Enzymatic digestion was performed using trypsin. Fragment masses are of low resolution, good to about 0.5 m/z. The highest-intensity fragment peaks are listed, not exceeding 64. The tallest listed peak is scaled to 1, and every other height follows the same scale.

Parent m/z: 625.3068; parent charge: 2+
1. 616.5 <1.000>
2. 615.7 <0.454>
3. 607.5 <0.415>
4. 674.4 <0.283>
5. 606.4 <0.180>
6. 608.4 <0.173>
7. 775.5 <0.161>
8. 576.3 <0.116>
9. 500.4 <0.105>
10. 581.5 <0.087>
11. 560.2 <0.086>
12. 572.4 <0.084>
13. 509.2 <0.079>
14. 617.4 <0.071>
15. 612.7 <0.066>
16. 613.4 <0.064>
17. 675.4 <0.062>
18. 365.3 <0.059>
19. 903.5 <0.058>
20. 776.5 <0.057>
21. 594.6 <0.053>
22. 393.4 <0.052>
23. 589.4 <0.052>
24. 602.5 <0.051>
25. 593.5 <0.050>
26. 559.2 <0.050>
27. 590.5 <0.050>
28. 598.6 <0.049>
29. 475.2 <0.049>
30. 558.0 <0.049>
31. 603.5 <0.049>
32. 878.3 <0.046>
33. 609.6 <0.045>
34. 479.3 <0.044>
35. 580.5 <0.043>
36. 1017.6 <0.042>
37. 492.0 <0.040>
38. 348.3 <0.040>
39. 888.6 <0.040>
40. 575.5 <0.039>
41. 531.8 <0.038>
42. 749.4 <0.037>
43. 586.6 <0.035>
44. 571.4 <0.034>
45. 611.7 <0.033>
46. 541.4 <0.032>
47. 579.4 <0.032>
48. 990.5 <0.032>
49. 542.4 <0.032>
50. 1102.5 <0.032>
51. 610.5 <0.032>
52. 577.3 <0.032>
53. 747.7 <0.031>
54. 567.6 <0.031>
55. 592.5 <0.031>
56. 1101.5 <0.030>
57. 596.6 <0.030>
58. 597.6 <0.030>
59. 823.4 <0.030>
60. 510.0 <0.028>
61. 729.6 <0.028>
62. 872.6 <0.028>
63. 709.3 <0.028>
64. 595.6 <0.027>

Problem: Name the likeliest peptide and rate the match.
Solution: MTNQTPETVTK - 99%

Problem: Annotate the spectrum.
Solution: 475.2 is b4, 500.4 is y9-H2O++, 560.2 is y10++, 576.3 is b5, 616.5 is precursor-H2O++, 674.4 is y6, 675.4 is y6 isotope, 775.5 is y7, 776.5 is y7 isotope, 1017.6 is y9

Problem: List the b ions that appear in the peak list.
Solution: b4 and b5.